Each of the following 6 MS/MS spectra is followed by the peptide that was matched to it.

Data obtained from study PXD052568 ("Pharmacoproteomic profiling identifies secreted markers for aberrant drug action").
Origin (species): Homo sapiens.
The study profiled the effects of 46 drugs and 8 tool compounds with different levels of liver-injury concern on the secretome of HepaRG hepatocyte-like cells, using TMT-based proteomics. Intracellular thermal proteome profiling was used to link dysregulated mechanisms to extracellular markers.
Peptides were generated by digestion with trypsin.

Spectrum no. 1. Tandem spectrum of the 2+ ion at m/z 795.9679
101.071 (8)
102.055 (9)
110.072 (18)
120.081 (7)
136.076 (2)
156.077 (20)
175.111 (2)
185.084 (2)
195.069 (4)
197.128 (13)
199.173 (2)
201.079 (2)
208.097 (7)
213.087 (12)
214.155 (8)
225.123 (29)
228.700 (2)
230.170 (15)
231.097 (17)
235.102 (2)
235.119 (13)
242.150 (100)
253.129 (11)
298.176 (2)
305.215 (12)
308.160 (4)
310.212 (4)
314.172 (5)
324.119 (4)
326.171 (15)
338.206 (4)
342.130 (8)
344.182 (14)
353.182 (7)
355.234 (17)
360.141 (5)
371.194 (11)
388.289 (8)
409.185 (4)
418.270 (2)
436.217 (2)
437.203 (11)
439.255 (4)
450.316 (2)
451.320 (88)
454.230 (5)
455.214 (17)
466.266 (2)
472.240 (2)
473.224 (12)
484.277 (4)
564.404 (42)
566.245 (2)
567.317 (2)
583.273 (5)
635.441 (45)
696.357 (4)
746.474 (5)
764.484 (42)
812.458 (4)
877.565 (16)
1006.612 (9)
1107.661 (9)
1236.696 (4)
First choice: LQLETEIEALK[TMTpro]
Est. probability: 99%
Monoisotopic mass: 1589.9201 Da; Cleavages seen: 9 of 10; Protein's organism: Homo sapiens
Labelled peaks:
101.071 (8) [imm Q]
102.055 (9) [imm E]
110.072 (18) [?]
120.081 (7) [?]
136.076 (2) [?]
156.077 (20) [?]
175.111 (2) [?]
185.084 (2) [?]
195.069 (4) [?]
197.128 (13) [?]
199.173 (2) [?]
201.079 (2) [?]
208.097 (7) [?]
213.087 (12) [int(ET-H2O)]
214.155 (8) [a2+]
225.123 (29) [b2-NH3+]
228.700 (2) [?]
230.170 (15) [?]
231.097 (17) [int(ET)]
235.102 (2) [?]
235.119 (13) [?]
242.150 (100) [b2+]
253.129 (11) [?]
298.176 (2) [?]
305.215 (12) [intact tag]
308.160 (4) [?]
310.212 (4) [?]
314.172 (5) [int(IEA)]
324.119 (4) [?]
326.171 (15) [int(LET-H2O)]
338.206 (4) [b3-NH3+]
342.130 (8) [int(ETE-H2O)]
344.182 (14) [int(LET)]
353.182 (7) [int(QLE-H2O)]
355.234 (17) [b3+]
360.141 (5) [int(ETE)]
371.194 (11) [int(QLE)]
388.289 (8) [?]
409.185 (4) [?]
418.270 (2) [?]
436.217 (2) [?]
437.203 (11) [?]
439.255 (4) [?]
450.316 (2) [?]
451.320 (88) [y1+]
454.230 (5) [?]
455.214 (17) [?]
466.266 (2) [b4-H2O+]
472.240 (2) [int(QLET)]
473.224 (12) [int(LETE)]
484.277 (4) [b4+]
564.404 (42) [y2+]
566.245 (2) [?]
567.317 (2) [b5-H2O+]
583.273 (5) [?]
635.441 (45) [y3+]
696.357 (4) [b6-H2O+]
746.474 (5) [y4-H2O+]
764.484 (42) [y4+]
812.458 (4) [?]
877.565 (16) [y5+]
1006.612 (9) [y6+]
1107.661 (9) [y7+]
1236.696 (4) [y8+]

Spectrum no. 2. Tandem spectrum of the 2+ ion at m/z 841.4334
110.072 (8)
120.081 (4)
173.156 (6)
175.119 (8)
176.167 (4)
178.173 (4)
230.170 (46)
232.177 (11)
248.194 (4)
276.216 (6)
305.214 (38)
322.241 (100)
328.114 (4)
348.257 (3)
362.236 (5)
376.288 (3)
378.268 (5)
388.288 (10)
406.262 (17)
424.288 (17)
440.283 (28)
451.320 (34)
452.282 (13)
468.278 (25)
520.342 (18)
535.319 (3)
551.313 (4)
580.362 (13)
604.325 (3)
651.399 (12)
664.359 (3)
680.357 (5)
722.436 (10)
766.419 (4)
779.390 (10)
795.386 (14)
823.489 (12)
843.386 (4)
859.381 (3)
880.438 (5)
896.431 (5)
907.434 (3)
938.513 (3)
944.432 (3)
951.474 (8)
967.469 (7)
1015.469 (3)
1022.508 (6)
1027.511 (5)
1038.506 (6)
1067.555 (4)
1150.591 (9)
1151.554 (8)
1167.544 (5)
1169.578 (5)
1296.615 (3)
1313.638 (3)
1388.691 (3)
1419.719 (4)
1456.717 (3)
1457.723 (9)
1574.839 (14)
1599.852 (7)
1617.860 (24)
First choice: [TMTpro]-FM[Dioxidation]EDTAAEK[TMTpro]
Est. probability: 90%
Monoisotopic mass: 1680.8526 Da; Cleavages seen: 8 of 8; Protein's organism: Homo sapiens
Labelled peaks:
110.072 (8) [?]
120.081 (4) [imm F]
173.156 (6) [?]
175.119 (8) [?]
176.167 (4) [?]
178.173 (4) [?]
230.170 (46) [?]
232.177 (11) [?]
248.194 (4) [?]
276.216 (6) [?]
305.214 (38) [intact tag]
322.241 (100) [?]
328.114 (4) [?]
348.257 (3) [?]
362.236 (5) [?]
376.288 (3) [?]
378.268 (5) [?]
388.288 (10) [?]
406.262 (17) [?]
424.288 (17) [a1+]
440.283 (28) [?]
451.320 (34) [y1+]
452.282 (13) [b1+]
468.278 (25) [?]
520.342 (18) [?]
535.319 (3) [?]
551.313 (4) [?]
580.362 (13) [y2+]
604.325 (3) [?]
651.399 (12) [y3+]
664.359 (3) [?]
680.357 (5) [?]
722.436 (10) [y4+]
766.419 (4) [?]
779.390 (10) [?]
795.386 (14) [?]
823.489 (12) [y5+]
843.386 (4) [?]
859.381 (3) [b4+]
880.438 (5) [?]
896.431 (5) [?]
907.434 (3) [?]
938.513 (3) [y6+]
944.432 (3) [?]
951.474 (8) [?]
967.469 (7) [?]
1015.469 (3) [?]
1022.508 (6) [?]
1027.511 (5) [?]
1038.506 (6) [?]
1067.555 (4) [y7+]
1150.591 (9) [?]
1151.554 (8) [?]
1167.544 (5) [?]
1169.578 (5) [?]
1296.615 (3) [?]
1313.638 (3) [?]
1388.691 (3) [?]
1419.719 (4) [?]
1456.717 (3) [?]
1457.723 (9) [?]
1574.839 (14) [?]
1599.852 (7) [?]
1617.860 (24) [?]

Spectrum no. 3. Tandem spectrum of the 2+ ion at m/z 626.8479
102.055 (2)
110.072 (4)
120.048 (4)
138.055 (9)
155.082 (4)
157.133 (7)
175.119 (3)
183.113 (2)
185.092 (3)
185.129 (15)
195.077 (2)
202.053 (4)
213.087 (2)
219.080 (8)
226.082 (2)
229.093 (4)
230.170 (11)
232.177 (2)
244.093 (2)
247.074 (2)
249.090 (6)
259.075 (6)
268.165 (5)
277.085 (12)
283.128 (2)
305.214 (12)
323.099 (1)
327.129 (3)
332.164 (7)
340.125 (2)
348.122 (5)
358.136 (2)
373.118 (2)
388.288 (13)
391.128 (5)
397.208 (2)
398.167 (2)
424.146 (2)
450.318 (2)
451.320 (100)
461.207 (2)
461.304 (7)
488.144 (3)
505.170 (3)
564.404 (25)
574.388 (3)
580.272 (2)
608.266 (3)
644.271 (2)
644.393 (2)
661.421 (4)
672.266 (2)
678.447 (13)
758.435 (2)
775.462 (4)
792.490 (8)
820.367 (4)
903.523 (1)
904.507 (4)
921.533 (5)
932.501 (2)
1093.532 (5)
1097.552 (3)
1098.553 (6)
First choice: LAM[Oxidation]ENNIK[TMTpro]
Est. probability: 99%
Monoisotopic mass: 1251.6818 Da; Cleavages seen: 6 of 7; Protein's organism: Homo sapiens
Labelled peaks:
102.055 (2) [imm E]
110.072 (4) [?]
120.048 (4) [?]
138.055 (9) [?]
155.082 (4) [?]
157.133 (7) [a2+]
175.119 (3) [?]
183.113 (2) [?]
185.092 (3) [?]
185.129 (15) [b2+]
195.077 (2) [?]
202.053 (4) [?]
213.087 (2) [?]
219.080 (8) [int(AM[Oxidation])]
226.082 (2) [int(EN-H2O)]
229.093 (4) [int(NN)]
230.170 (11) [?]
232.177 (2) [?]
244.093 (2) [int(EN)]
247.074 (2) [?]
249.090 (6) [int(M[Oxidation]E-CO)]
259.075 (6) [int(M[Oxidation]E-H2O)]
268.165 (5) [b3-CH4SO+]
277.085 (12) [int(M[Oxidation]E)]
283.128 (2) [?]
305.214 (12) [intact tag]
323.099 (1) [?]
327.129 (3) [?]
332.164 (7) [b3+]
340.125 (2) [int(ENN-H2O)]
348.122 (5) [int(AM[Oxidation]E)]
358.136 (2) [int(ENN)]
373.118 (2) [int(M[Oxidation]EN-H2O)]
388.288 (13) [?]
391.128 (5) [int(M[Oxidation]EN)]
397.208 (2) [b4-CH4SO+]
398.167 (2) [?]
424.146 (2) [?]
450.318 (2) [?]
451.320 (100) [y1+]
461.207 (2) [b4+]
461.304 (7) [?]
488.144 (3) [?]
505.170 (3) [int(M[Oxidation]ENN)]
564.404 (25) [y2+]
574.388 (3) [?]
580.272 (2) [?]
608.266 (3) [?]
644.271 (2) [?]
644.393 (2) [?]
661.421 (4) [y3-NH3+]
672.266 (2) [b6-NH3+]
678.447 (13) [y3+]
758.435 (2) [?]
775.462 (4) [y4-NH3+]
792.490 (8) [y4+]
820.367 (4) [?]
903.523 (1) [y5-H2O+]
904.507 (4) [y5-NH3+]
921.533 (5) [y5+]
932.501 (2) [?]
1093.532 (5) [?]
1097.552 (3) [?]
1098.553 (6) [?]

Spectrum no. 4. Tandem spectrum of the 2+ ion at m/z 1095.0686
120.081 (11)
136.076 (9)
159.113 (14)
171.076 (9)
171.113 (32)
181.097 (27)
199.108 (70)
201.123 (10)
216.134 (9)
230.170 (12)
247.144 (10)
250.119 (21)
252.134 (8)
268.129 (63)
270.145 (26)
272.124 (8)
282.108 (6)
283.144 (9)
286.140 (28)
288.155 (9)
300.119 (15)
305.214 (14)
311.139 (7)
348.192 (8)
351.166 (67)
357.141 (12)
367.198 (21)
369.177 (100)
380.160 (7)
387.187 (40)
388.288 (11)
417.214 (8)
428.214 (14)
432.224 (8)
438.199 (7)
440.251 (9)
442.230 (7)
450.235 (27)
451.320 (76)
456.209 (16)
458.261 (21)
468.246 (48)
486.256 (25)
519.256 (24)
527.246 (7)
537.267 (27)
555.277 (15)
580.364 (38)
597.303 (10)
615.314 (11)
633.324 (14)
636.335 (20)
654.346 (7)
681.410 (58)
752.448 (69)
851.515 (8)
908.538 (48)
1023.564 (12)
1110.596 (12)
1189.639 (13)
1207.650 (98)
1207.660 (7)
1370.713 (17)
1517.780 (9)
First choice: SVPTSTVFYPSDGVATEK[TMTpro]
Est. probability: 95%
Monoisotopic mass: 2188.1224 Da; Cleavages seen: 11 of 17; Protein's organism: Homo sapiens
Labelled peaks:
120.081 (11) [imm F]
136.076 (9) [imm Y]
159.113 (14) [a2+]
171.076 (9) [?]
171.113 (32) [?]
181.097 (27) [?]
199.108 (70) [?]
201.123 (10) [?]
216.134 (9) [?]
230.170 (12) [?]
247.144 (10) [?]
250.119 (21) [?]
252.134 (8) [?]
268.129 (63) [int(PTS-H2O)]
270.145 (26) [int(STV-H2O)]
272.124 (8) [int(DGV)]
282.108 (6) [int(PSD-H2O)]
283.144 (9) [?]
286.140 (28) [int(PTS)]
288.155 (9) [int(STV)]
300.119 (15) [int(PSD)]
305.214 (14) [intact tag]
311.139 (7) [?]
348.192 (8) [int(TVF)]
351.166 (67) [?]
357.141 (12) [int(PSDG)]
367.198 (21) [b4-H2O+]
369.177 (100) [?]
380.160 (7) [?]
387.187 (40) [int(PTST)]
388.288 (11) [?]
417.214 (8) [?]
428.214 (14) [?]
432.224 (8) [?]
438.199 (7) [?]
440.251 (9) [?]
442.230 (7) [?]
450.235 (27) [?]
451.320 (76) [y1+]
456.209 (16) [int(PSDGV)]
458.261 (21) [?]
468.246 (48) [?]
486.256 (25) [int(PTSTV)]
519.256 (24) [?]
527.246 (7) [int(PSDGVA)]
537.267 (27) [?]
555.277 (15) [b6-H2O+]
580.364 (38) [y2+]
597.303 (10) [?]
615.314 (11) [?]
633.324 (14) [int(PTSTVF)]
636.335 (20) [?]
654.346 (7) [b7-H2O+]
681.410 (58) [y3+]
752.448 (69) [y4+]
851.515 (8) [y5+]
908.538 (48) [y6+]
1023.564 (12) [y7+]
1110.596 (12) [y8+]
1189.639 (13) [y9-H2O+]
1207.650 (98) [y9+]
1207.660 (7) [?]
1370.713 (17) [y10+]
1517.780 (9) [y11+]

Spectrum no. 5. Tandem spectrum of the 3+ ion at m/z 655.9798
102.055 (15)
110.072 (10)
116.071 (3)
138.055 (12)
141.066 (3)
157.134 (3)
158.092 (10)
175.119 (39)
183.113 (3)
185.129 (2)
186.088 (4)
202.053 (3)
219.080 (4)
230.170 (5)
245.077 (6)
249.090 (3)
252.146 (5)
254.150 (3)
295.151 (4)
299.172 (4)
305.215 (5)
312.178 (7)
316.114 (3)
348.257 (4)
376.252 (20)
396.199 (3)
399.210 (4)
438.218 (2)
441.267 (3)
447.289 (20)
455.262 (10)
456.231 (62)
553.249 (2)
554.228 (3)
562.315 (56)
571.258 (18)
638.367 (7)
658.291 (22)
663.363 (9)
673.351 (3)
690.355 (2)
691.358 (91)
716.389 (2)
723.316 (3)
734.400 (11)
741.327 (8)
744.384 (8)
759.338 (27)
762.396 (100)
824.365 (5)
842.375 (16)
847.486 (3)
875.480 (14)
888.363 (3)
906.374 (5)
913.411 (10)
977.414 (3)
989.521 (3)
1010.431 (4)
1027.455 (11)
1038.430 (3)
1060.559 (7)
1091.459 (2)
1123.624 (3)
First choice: [TMTpro]-AADEALNAM[Oxidation]TSN[Deamidated]GSHR
Est. probability: 99%
Monoisotopic mass: 1964.9183 Da; Cleavages seen: 15 of 15; Protein's organism: Homo sapiens
Labelled peaks:
102.055 (15) [imm E]
110.072 (10) [imm H]
116.071 (3) [?]
138.055 (12) [?]
141.066 (3) [?]
157.134 (3) [int(AL-CO)]
158.092 (10) [y1-NH3+]
175.119 (39) [y1+]
183.113 (3) [?]
185.129 (2) [int(AL)]
186.088 (4) [int(NA)]
202.053 (3) [?]
219.080 (4) [int(AM[Oxidation])]
230.170 (5) [?]
245.077 (6) [int(DE)]
249.090 (3) [int(M[Oxidation]T)]
252.146 (5) [?]
254.150 (3) [?]
295.151 (4) [y2-NH3+]
299.172 (4) [int(ALN)]
305.215 (5) [intact tag]
312.178 (7) [y2+]
316.114 (3) [int(ADE)]
348.257 (4) [a1+]
376.252 (20) [b1+]
396.199 (3) [?]
399.210 (4) [y3+]
438.218 (2) [y4-H2O+]
441.267 (3) [?]
447.289 (20) [b2+]
455.262 (10) [?]
456.231 (62) [y4+]
553.249 (2) [y5-H2O+]
554.228 (3) [y5-NH3+]
562.315 (56) [b3+]
571.258 (18) [y5+]
638.367 (7) [?]
658.291 (22) [y6+]
663.363 (9) [a4+]
673.351 (3) [b4-H2O+]
690.355 (2) [?]
691.358 (91) [b4+]
716.389 (2) [?]
723.316 (3) [?]
734.400 (11) [a5+]
741.327 (8) [y7-H2O+]
744.384 (8) [b5-H2O+]
759.338 (27) [y7+]
762.396 (100) [b5+]
824.365 (5) [?]
842.375 (16) [y8-CH4SO+]
847.486 (3) [a6+]
875.480 (14) [b6+]
888.363 (3) [y8-H2O+]
906.374 (5) [y8+]
913.411 (10) [y9-CH4SO+]
977.414 (3) [y9+]
989.521 (3) [b7+]
1010.431 (4) [?]
1027.455 (11) [y10-CH4SO+]
1038.430 (3) [?]
1060.559 (7) [b8+]
1091.459 (2) [y10+]
1123.624 (3) [?]

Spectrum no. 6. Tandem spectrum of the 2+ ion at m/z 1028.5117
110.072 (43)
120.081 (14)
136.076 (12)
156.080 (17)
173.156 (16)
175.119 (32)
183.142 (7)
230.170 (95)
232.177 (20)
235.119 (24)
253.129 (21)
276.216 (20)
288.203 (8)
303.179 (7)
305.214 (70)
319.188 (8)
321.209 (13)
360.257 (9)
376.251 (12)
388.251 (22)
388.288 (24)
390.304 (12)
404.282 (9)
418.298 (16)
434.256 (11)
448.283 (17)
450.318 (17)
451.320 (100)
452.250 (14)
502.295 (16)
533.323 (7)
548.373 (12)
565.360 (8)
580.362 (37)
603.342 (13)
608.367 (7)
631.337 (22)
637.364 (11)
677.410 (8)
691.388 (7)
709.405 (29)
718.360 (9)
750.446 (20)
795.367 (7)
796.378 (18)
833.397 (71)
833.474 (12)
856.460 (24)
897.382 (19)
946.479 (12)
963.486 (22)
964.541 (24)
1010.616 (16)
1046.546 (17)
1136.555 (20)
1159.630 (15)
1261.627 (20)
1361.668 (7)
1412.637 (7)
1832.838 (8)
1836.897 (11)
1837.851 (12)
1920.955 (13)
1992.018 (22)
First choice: [TMTpro]-M[Oxidation]NESDIW[Trp->Kynurenin]FEEK[TMTpro]
Est. probability: 90%
Monoisotopic mass: 2055.0116 Da; Cleavages seen: 6 of 10; Protein's organism: Homo sapiens
Labelled peaks:
110.072 (43) [?]
120.081 (14) [imm F]
136.076 (12) [?]
156.080 (17) [?]
173.156 (16) [?]
175.119 (32) [?]
183.142 (7) [?]
230.170 (95) [?]
232.177 (20) [?]
235.119 (24) [?]
253.129 (21) [?]
276.216 (20) [?]
288.203 (8) [?]
303.179 (7) [?]
305.214 (70) [intact tag]
319.188 (8) [?]
321.209 (13) [?]
360.257 (9) [?]
376.251 (12) [?]
388.251 (22) [?]
388.288 (24) [?]
390.304 (12) [?]
404.282 (9) [?]
418.298 (16) [?]
434.256 (11) [?]
448.283 (17) [?]
450.318 (17) [?]
451.320 (100) [y1+]
452.250 (14) [b1+]
502.295 (16) [b2-CH4SO+]
533.323 (7) [?]
548.373 (12) [?]
565.360 (8) [?]
580.362 (37) [y2+]
603.342 (13) [?]
608.367 (7) [?]
631.337 (22) [b3-CH4SO+]
637.364 (11) [?]
677.410 (8) [?]
691.388 (7) [y3-H2O+]
709.405 (29) [y3+]
718.360 (9) [?]
750.446 (20) [?]
795.367 (7) [?]
796.378 (18) [?]
833.397 (71) [b5-CH4SO+]
833.474 (12) [?]
856.460 (24) [?]
897.382 (19) [?]
946.479 (12) [b6-CH4SO+]
963.486 (22) [?]
964.541 (24) [?]
1010.616 (16) [?]
1046.546 (17) [y5+]
1136.555 (20) [b7-CH4SO+]
1159.630 (15) [y6+]
1261.627 (20) [?]
1361.668 (7) [?]
1412.637 (7) [?]
1832.838 (8) [?]
1836.897 (11) [?]
1837.851 (12) [?]
1920.955 (13) [?]
1992.018 (22) [?]